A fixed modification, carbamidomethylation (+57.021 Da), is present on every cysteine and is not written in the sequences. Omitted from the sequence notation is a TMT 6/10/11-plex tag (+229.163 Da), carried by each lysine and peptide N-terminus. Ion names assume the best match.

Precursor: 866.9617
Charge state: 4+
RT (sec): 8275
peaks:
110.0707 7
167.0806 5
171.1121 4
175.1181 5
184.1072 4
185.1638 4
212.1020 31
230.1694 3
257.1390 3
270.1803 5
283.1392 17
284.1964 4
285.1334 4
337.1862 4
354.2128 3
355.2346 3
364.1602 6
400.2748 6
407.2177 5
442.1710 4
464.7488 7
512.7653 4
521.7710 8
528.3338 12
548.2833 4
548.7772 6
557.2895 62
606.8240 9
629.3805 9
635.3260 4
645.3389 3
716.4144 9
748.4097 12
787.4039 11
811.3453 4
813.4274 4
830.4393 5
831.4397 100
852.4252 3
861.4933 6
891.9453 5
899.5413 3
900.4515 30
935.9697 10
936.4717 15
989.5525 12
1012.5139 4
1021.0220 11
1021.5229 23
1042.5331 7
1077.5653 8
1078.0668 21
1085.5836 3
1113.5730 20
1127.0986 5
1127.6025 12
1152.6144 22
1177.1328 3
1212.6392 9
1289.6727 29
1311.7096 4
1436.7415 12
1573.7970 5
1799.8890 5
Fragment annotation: 831.4397 = b6, 212.1020 = internal PN, 900.4515 = y14^2, 1289.6727 = y10, 1021.5229 = y17^2 M+1, 1152.6144 = y9, 1113.5730 = b9, 283.1392 = internal PNA, 936.4717 = y15^2 M+1, 1127.6025 = y19^2 M+1, 1436.7415 = y11, 528.3338 = b3, 989.5525 = y8, 748.4097 = y6, 1021.0220 = y17^2, 787.4039 = y12^2, 935.9697 = y15^2, 716.4144 = b5, 629.3805 = b4, 1212.6392 = b10, 1077.5653 = y18^2, 1042.5331 = b8, 110.0707 = immonium H, 400.2748 = b2, 364.1602 = internal PEH, 861.4933 = y7, 1127.0986 = y19^2, 1573.7970 = y12, 1799.8890 = y14, 270.1803 = internal AVV, 175.1181 = y1, 891.9453 = y14-17^2, 284.1964 = internal IGL, 635.3260 = y5, 184.1072 = internal PN-28, 171.1121 = internal AV, 285.1334 = internal HF, 811.3453 = internal PEHFHY, 1012.5139 = y17-17^2, 813.4274 = b6-18, 1311.7096 = b11, 645.3389 = y10^2, 230.1694 = intact tag, 257.1390 = internal HF-28, 355.2346 = internal QIL, 1085.5836 = a9
Possible peptides:
- GIQTSDPNAVVIGLAPEHFHYQILNQAFR (confidence 0.99)
Molecular formula: C155[13C]4H243N42[15N]O44
Precursor error: -0.8 ppm
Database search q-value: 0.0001
Neutral mass: 3463.818 Da

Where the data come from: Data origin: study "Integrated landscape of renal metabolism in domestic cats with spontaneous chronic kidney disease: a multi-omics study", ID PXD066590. Organism of origin: Felis catus. Sample details: material: kidney medulla. Digestion enzyme: trypsin. MS instrument: Orbitrap Fusion Lumos.